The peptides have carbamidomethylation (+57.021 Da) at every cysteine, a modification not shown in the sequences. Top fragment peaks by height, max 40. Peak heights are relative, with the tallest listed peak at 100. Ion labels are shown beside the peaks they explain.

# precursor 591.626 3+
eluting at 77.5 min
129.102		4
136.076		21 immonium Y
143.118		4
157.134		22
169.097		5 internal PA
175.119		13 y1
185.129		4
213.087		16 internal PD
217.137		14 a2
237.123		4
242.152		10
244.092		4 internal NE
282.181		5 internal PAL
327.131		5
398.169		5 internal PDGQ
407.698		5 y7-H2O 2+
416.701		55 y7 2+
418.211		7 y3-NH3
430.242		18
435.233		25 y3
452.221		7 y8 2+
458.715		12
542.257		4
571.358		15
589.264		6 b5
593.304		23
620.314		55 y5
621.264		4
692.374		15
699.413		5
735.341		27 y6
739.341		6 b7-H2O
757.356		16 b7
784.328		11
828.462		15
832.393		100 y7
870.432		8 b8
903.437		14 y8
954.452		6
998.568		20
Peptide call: MLNETPALAPDGQPYR (confidence 0.99)
Modified residues: none; Calculated mass: 1771.8563 Da; Share of listed intensity explained: 67%; From protein: Aldose 1-epimerase (galM, P0A9C3); Residues: 1-16; Observed mass: 1771.856 Da; Order not fixed by the main ion series: M1-T5, P6-A7, G12-Q13, P14-Y15
Apparently also in the isolation window: AIGIEQPSLVR [z=2] - b2 185.129, b3 242.152, y5 571.358, y6 699.413, y7 828.462, y9 998.568

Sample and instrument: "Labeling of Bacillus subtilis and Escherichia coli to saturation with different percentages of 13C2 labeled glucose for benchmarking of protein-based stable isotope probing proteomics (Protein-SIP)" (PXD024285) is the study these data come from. The study's record names Escherichia coli and Bacillus subtilis subsp. subtilis 6051-HGW. Benchmark for protein-based stable isotope probing: Escherichia coli and Bacillus subtilis pure cultures were grown to saturation labeling with glucose in which 0 to 10% was replaced by single-carbon labeled 13C2 glucose (eight levels, triplicate cultures). Proteomes were measured to test algorithms estimating 13C content of peptides. Conditions of this sample: strain: K12; material: cells; medium: M9 minimal medium with glucose; treatment: glucose-2-13C labeling; dose: 0% 13C2 glucose (natural abundance). Proteolysis was carried out with trypsin. Fragmentation: HCD; instrument: Q Exactive Plus.